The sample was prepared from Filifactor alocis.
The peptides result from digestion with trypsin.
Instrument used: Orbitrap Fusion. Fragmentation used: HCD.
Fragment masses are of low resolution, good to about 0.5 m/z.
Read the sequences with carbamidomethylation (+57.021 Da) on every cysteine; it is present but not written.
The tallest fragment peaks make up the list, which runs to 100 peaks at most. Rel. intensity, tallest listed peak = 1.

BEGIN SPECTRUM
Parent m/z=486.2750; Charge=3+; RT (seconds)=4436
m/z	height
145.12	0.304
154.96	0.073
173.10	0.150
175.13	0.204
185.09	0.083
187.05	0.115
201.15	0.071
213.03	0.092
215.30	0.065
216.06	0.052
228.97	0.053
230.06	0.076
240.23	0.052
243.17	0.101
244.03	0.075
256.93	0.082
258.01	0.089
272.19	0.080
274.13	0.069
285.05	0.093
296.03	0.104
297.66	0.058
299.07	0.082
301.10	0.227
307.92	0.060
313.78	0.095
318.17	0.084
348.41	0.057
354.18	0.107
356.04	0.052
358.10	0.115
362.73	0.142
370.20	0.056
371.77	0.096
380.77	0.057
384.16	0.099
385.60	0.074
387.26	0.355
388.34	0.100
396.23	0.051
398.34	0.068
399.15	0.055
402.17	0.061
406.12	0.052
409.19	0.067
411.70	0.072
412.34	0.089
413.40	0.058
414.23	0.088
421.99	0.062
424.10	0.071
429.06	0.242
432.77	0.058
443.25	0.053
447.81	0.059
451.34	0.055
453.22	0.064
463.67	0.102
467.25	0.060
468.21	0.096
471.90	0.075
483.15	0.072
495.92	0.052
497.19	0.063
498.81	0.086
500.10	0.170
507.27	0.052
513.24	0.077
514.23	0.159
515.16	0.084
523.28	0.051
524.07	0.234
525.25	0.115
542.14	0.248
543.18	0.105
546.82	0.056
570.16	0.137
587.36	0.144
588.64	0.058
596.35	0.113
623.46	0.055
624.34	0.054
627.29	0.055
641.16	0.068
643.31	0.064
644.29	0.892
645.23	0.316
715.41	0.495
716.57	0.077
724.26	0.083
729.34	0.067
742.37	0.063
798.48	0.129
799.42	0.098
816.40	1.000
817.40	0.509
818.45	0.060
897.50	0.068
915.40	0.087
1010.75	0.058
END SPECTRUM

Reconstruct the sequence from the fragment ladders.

The precursor, m/z 486.2750 with charge state 3+, has neutral mass 1455.803 Da.

y-ion series, C-terminus onward, starting at 19.018 (water plus a proton):
y1 175.13: +156.11 = R
y2 274.13: +99.00 = V
y3 387.26: +113.13 = L/I
y5 587.36: +200.10 = perhaps A + E, or L/I + S, or T + V (order unknown)
y6 644.29: +56.93 = G
y7 715.41: +71.12 = A
y8 816.40: +100.99 = T
y9 915.40: +99.00 = V
Taking the last y ion from MH+ leaves 541.41 = unidentified residues

Series: b; read from: N-terminus; start: a proton (1.007):
b ion 301.10: +300.09 = perhaps H + Y, or N + W (order unknown)
b ion 429.06: +127.96 = K/Q
b ion 542.14: +113.08 = L/I
b ion 742.37: +200.23 = perhaps A + E, or L/I + S, or T + V (order unknown)

Together the steps give [300.09 Da](K/Q)LVTAG[200.10 Da]LVR, with each open stretch written as its mass. Each L may be isoleucine.

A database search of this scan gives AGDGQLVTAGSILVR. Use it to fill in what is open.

Gap 300.09 -> AGDG (300.107)
Gap 200.10 -> SI (200.116)
Total: 1455.805 Da calculated, 1455.803 Da from the precursor.

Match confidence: firm, 99%
Ions assigned:
y(1) 175.13
y(2) 274.13
b(4) 301.10
y(7)++ 358.10
b(8)-H2O++ 362.73
y(3)-NH3 370.20
b(8)++ 371.77
y(3) 387.26
y(3) isotope 388.34
b(5) 429.06
a(6) 514.23
b(6) 542.14
b(6) isotope 543.18
y(5) 587.36
y(6)-NH3 627.29
y(6) 644.29
y(6) isotope 645.23
y(7) 715.41
y(7) isotope 716.57
b(8)-H2O 724.26
b(8) 742.37
y(8) 816.40
y(8) isotope 817.40
y(9)-H2O 897.50
y(9) 915.40